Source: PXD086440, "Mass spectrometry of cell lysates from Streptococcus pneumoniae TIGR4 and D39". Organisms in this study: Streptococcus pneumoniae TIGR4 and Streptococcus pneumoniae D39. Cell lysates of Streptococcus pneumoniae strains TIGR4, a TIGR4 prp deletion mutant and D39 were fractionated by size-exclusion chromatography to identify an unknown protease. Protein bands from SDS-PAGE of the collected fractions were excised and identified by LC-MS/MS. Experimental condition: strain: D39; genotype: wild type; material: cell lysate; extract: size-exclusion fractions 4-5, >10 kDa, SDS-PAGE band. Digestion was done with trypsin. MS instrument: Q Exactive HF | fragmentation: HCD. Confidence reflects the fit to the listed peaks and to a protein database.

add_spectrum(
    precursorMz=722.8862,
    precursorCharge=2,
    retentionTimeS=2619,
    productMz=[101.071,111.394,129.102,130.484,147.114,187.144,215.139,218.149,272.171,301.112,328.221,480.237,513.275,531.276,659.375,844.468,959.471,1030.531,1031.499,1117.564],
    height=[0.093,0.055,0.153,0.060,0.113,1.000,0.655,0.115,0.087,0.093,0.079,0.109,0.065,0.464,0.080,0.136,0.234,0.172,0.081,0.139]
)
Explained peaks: 101.071 Imm-Q; 129.102 y1-H2O; 147.114 y1; 187.144 a2; 215.139 b2; 218.149 y2; 301.112 internal N[Deamidated]GQ; 328.221 b3; 480.237 y9++; 513.275 y5-H2O; 531.276 y5; 659.375 y6; 844.468 y8; 959.471 y9; 1030.531 y10; 1117.564 y11
Rank 1: TLLSAN[Deamidated]GQKPSEAK (likely, 80%); else TLLSANGQ[Deamidated]KPSEAK (long shot, 15%)
Positional isomers that this scan does not fully resolve.
From protein: UPF0154 protein SPD_1662 (SPD_1662, Q04IS6)
Position in protein: 46-59
Organism: Streptococcus pneumoniae
Measured neutral mass: 1443.758 Da